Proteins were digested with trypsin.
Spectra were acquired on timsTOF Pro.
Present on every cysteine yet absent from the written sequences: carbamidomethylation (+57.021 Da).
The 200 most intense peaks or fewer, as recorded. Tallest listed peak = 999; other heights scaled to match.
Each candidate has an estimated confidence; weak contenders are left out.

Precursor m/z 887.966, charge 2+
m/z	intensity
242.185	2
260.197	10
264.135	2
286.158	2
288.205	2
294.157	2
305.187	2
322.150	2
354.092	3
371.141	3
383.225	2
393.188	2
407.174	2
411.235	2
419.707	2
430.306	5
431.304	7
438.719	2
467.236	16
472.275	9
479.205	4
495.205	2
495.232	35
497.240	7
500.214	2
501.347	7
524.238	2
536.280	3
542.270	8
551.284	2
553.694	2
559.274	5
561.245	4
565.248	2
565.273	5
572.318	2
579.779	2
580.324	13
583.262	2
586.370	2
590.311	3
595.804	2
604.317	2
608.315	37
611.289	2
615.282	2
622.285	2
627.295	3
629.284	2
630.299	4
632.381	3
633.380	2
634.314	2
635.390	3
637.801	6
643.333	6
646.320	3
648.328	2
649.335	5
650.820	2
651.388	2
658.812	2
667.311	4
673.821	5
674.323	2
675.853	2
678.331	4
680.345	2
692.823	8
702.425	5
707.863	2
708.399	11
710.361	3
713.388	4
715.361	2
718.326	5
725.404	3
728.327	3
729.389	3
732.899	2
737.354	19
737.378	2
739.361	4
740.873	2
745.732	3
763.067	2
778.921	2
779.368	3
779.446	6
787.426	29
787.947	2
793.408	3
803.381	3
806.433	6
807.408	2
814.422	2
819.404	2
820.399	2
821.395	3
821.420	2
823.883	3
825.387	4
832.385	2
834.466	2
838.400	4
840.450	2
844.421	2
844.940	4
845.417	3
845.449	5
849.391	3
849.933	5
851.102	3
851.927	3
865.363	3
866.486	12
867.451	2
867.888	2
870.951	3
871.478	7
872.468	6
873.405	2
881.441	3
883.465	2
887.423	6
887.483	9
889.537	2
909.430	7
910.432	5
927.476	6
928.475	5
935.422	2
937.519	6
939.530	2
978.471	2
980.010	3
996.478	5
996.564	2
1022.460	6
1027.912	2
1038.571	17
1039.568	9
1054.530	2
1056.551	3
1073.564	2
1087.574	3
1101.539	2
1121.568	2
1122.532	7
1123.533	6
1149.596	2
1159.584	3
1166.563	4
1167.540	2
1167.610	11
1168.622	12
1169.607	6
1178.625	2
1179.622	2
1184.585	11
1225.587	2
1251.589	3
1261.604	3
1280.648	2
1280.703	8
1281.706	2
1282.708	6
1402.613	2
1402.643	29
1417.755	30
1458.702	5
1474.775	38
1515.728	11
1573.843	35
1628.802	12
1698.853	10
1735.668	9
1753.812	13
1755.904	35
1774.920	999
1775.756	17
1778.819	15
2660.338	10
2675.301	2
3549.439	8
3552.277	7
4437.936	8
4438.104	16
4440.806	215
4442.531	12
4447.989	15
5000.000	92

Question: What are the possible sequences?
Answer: SNVGHLETASFMAGLLK
Probability: 99%
Other candidates: none close

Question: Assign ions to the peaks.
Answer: 260.197 y2; 430.306 y4; 632.381 y6; 779.446 y7; 866.486 y8; 937.519 y9; 1038.571 y10; 1167.610 y11; 1280.703 y12; 1417.755 y13; 1474.775 y14; 1573.843 y15; 787.426 y15^2; 495.232 b5; 608.315 b6; 737.354 b7; 838.400 b8; 419.707 b8^2; 996.478 b10; 637.801 b12^2; 1402.643 b14; 1515.728 b15; 1628.802 b16; 242.185 y2-H2O; 1149.596 y11-H2O; 590.311 b6-H2O; 978.471 b10-H2O; 629.284 b12-NH3^2; 692.823 b14-H2O^2; 467.236 a5; 580.324 a6; 1774.920 parent; 633.380 y6 M+1; 1039.568 y10 M+1; 1168.622 y11 M+1; 1281.706 y12 M+1
Another precursor seems to contribute: LVACGSQNGTLTLVEVSDNLCTQGK (3+, m/z 888.78): 820.399 y7; 935.422 y8; 1022.460 y9; 1101.539 b11